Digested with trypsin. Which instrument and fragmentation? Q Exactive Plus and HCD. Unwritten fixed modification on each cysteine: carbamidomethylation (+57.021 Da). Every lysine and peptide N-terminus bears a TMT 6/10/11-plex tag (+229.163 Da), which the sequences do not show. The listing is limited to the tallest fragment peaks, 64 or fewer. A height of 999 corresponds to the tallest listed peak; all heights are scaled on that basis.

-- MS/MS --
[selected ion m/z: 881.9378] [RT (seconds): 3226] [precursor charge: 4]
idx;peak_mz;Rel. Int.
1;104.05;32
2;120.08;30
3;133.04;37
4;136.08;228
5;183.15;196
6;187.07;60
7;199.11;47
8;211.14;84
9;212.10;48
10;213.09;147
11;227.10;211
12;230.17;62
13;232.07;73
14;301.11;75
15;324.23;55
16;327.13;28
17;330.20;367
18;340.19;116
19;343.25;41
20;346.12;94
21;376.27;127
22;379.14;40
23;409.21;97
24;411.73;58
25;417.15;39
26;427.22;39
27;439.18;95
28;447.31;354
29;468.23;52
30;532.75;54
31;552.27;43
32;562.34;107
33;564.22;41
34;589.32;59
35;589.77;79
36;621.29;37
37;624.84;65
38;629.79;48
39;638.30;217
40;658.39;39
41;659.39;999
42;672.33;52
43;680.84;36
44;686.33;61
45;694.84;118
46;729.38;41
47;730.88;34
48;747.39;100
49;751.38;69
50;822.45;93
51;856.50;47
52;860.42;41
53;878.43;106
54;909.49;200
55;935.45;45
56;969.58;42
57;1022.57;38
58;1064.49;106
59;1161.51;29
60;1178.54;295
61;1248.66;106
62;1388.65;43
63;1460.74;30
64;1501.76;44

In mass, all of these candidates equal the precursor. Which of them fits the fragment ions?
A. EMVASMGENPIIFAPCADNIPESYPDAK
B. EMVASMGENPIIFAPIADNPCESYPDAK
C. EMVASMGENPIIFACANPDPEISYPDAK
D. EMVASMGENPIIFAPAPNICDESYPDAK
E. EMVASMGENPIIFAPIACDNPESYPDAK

C, sequence EMVASMGENPIIFACANPDPEISYPDAK.

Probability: 99%
Explained peaks: immonium M at 104.05; immonium F at 120.08; immonium C(cam) at 133.04; immonium Y at 136.08; PI-CO internal at 183.15; GE internal at 187.07; PE-CO internal at 199.11; PI internal at 211.14; NP internal at 212.10; PD internal at 213.09; PE internal at 227.10; whole tag at 230.17; AC internal at 232.07; GEN internal at 301.11; PII internal at 324.23; NPD internal at 327.13; y4^2 at 330.20; PEI internal at 340.19; CAN internal at 346.12; y1 at 376.27; FAC internal at 379.14; y5^2 at 411.73; ACAN internal at 417.15; PEIS internal at 427.22; PDPE internal at 439.18; y2 at 447.31; PDPEI internal at 552.27; y3 at 562.34; b3 at 589.32; y9^2 at 624.84; y4 at 659.39; b5-H2O at 729.38; y11^2 at 730.88; b5 at 747.39; y5 at 822.45; b6-H2O at 860.42; b6 at 878.43; y6 at 909.49; b7 at 935.45; y7 at 1022.57; b8 at 1064.49; b9-NH3 at 1161.51; b9 at 1178.54; y9 at 1248.66; y11 at 1460.74; b12 at 1501.76